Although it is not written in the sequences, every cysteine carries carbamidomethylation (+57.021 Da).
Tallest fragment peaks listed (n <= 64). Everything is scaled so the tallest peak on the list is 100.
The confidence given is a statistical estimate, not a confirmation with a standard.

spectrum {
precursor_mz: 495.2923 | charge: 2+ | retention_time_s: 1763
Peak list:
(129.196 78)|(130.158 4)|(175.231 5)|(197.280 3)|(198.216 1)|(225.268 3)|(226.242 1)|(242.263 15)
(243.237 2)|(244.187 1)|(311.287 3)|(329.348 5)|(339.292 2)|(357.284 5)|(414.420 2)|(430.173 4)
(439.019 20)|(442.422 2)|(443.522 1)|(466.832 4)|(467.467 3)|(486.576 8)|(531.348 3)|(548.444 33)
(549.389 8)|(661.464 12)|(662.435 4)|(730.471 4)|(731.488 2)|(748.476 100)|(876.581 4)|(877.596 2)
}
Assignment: LKSLPFER (confidence 60%)
Labelled peaks: -

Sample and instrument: Method used for fragmentation: HCD. Origin: chemical peptide synthesis.